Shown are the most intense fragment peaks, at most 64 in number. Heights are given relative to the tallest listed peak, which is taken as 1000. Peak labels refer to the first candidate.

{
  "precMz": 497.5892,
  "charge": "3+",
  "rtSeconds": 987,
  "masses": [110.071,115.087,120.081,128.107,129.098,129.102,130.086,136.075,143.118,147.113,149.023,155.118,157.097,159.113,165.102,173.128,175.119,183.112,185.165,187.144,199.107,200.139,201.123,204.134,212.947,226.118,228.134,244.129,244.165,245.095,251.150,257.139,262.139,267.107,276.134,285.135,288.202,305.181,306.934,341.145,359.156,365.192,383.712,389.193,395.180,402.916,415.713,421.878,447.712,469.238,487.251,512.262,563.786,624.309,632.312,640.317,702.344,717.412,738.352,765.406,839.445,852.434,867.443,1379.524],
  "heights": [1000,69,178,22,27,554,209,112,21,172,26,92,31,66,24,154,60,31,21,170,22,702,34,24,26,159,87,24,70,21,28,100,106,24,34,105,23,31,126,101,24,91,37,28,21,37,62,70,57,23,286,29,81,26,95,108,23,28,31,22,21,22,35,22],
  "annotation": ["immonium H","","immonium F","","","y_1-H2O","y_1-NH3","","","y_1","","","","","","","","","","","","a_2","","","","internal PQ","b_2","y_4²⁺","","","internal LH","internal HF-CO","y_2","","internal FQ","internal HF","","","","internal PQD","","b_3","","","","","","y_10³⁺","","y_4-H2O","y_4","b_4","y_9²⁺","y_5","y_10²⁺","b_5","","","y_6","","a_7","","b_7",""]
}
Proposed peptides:
#1 [Carbamidomethyl]-GLHFQINHPQDK	likely, 70%
#2 anything else	unlikely, 30%
Measured neutral mass: 1489.746 Da

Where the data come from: The material is from Roseburia intestinalis L1-82. Sample conditions: strain: L1-82; genome: PRJNA30005; medium: YCFA with 0.5% glucose; time: mid-exponential phase. Digested with trypsin. Spectra from Q Exactive, fragmentation method HCD.